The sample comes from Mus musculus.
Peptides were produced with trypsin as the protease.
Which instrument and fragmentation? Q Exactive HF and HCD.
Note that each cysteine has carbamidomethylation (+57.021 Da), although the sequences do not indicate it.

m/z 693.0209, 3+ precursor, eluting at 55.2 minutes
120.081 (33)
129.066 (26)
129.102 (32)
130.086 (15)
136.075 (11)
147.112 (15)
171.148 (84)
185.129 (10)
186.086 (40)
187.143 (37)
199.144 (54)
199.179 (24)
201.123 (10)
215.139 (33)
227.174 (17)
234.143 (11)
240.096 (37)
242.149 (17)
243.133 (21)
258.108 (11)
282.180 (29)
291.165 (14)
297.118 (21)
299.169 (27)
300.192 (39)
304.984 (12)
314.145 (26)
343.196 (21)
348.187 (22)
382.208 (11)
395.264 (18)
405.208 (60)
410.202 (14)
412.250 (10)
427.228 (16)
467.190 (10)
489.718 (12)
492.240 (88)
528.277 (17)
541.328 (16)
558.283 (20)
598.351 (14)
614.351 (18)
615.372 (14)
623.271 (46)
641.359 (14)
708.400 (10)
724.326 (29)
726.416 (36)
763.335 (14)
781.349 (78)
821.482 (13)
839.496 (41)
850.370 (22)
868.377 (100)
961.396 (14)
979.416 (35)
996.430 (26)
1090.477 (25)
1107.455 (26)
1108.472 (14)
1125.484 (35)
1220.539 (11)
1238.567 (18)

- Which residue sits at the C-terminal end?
  Lysine, i.e. K.

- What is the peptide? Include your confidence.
  VVTLQGQIIEQSGTMSGGGSK
Match confidence: near certain, 99%

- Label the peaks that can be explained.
  129.102 is y1-H2O, 130.086 is y1-NH3, 147.112 is y1, 171.148 is a2, 186.086 is QG internal, 187.143 is TL-CO internal, 199.144 is b2, 199.179 is II-CO internal, 201.123 is VT internal, 215.139 is TL internal, 227.174 is II internal, 234.143 is y2, 240.096 is EQ-H2O internal, 242.149 is LQ internal, 243.133 is IE internal, 258.108 is EQ internal, 282.180 is b3-H2O, 291.165 is y3, 299.169 is LQG internal, 300.192 is b3, 314.145 is QGQ internal, 343.196 is TLQ internal, 348.187 is y4, 395.264 is b4-H2O, 405.208 is y5, 427.228 is LQGQ internal, 489.718 is y11-H2O²⁺, 492.240 is y6, 541.328 is b5, 598.351 is b6, 623.271 is y7, 708.400 is b7-H2O, 724.326 is y8, 726.416 is b7, 763.335 is y9-H2O, 781.349 is y9, 821.482 is b8-H2O, 839.496 is b8, 850.370 is y10-H2O, 868.377 is y10, 979.416 is y11-NH3, 996.430 is y11, 1107.455 is y12-H2O, 1125.484 is y12, 1220.539 is y13-H2O, 1238.567 is y13

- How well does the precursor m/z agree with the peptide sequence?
  A theoretical m/z of 693.0246 puts the error at -5.4 ppm.